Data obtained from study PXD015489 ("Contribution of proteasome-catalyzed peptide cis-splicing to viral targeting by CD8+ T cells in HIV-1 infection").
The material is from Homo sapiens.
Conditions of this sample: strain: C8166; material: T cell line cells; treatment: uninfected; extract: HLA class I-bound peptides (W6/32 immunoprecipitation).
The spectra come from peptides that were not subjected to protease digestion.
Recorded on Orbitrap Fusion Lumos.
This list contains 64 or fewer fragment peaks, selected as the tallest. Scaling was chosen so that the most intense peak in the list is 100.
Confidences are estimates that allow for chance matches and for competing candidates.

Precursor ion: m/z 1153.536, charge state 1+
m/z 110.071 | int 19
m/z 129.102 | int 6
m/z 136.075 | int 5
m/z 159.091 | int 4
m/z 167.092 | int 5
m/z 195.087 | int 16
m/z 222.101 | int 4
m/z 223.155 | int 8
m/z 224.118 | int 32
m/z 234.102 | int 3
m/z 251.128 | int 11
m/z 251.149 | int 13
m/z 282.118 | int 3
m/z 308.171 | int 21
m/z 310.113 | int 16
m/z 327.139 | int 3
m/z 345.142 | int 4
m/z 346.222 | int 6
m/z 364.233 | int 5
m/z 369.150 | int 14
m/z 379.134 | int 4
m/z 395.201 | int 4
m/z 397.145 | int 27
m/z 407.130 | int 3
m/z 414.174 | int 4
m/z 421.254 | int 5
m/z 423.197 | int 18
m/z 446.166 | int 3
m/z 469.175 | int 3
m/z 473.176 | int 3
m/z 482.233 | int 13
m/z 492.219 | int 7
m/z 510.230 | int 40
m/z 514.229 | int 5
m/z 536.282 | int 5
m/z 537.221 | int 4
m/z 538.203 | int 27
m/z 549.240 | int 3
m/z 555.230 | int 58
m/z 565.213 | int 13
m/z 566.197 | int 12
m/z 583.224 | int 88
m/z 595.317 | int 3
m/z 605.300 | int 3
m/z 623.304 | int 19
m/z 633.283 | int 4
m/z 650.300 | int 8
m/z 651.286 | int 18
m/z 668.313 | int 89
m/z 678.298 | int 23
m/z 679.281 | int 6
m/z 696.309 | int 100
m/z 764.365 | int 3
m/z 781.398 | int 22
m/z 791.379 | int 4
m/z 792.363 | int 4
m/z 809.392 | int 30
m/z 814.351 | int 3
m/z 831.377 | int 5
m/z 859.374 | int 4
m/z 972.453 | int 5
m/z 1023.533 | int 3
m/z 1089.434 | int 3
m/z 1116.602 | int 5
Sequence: WSDGHLIYY, 99%
Calculated mass: 1152.5240 Da; Cleavages seen: 5 of 8; Source protein: Pleckstrin homology domain-containing family B member 2 (PLEKHB2, Q96CS7); Location: 27-35; Organism: Homo sapiens; Measured neutral mass: 1152.529 Da
Fragment annotation:
m/z 110.071 | int 19 | id H immonium
m/z 129.102 | int 6 | id ?
m/z 136.075 | int 5 | id Y immonium
m/z 159.091 | int 4 | id W immonium
m/z 167.092 | int 5 | id ?
m/z 195.087 | int 16 | id ?
m/z 222.101 | int 4 | id ?
m/z 223.155 | int 8 | id ?
m/z 224.118 | int 32 | id ?
m/z 234.102 | int 3 | id ?
m/z 251.128 | int 11 | id ?
m/z 251.149 | int 13 | id ?
m/z 282.118 | int 3 | id ?
m/z 308.171 | int 21 | id int GHL
m/z 310.113 | int 16 | id int DGH
m/z 327.139 | int 3 | id ?
m/z 345.142 | int 4 | id y(2)
m/z 346.222 | int 6 | id ?
m/z 364.233 | int 5 | id int HLI
m/z 369.150 | int 14 | id ?
m/z 379.134 | int 4 | id ?
m/z 395.201 | int 4 | id ?
m/z 397.145 | int 27 | id int SDGH
m/z 407.130 | int 3 | id ?
m/z 414.174 | int 4 | id ?
m/z 421.254 | int 5 | id int GHLI
m/z 423.197 | int 18 | id int DGHL
m/z 446.166 | int 3 | id b(4)
m/z 469.175 | int 3 | id ?
m/z 473.176 | int 3 | id ?
m/z 482.233 | int 13 | id ?
m/z 492.219 | int 7 | id ?
m/z 510.230 | int 40 | id ?
m/z 514.229 | int 5 | id ?
m/z 536.282 | int 5 | id ?
m/z 537.221 | int 4 | id ?
m/z 538.203 | int 27 | id ?
m/z 549.240 | int 3 | id ?
m/z 555.230 | int 58 | id a(5)
m/z 565.213 | int 13 | id b(5)-H2O
m/z 566.197 | int 12 | id ?
m/z 583.224 | int 88 | id b(5)
m/z 595.317 | int 3 | id ?
m/z 605.300 | int 3 | id ?
m/z 623.304 | int 19 | id ?
m/z 633.283 | int 4 | id ?
m/z 650.300 | int 8 | id ?
m/z 651.286 | int 18 | id ?
m/z 668.313 | int 89 | id a(6)
m/z 678.298 | int 23 | id b(6)-H2O
m/z 679.281 | int 6 | id ?
m/z 696.309 | int 100 | id b(6)
m/z 764.365 | int 3 | id ?
m/z 781.398 | int 22 | id a(7)
m/z 791.379 | int 4 | id b(7)-H2O
m/z 792.363 | int 4 | id ?
m/z 809.392 | int 30 | id b(7)
m/z 814.351 | int 3 | id ?
m/z 831.377 | int 5 | id ?
m/z 859.374 | int 4 | id ?
m/z 972.453 | int 5 | id b(8)
m/z 1023.533 | int 3 | id ?
m/z 1089.434 | int 3 | id ?
m/z 1116.602 | int 5 | id ?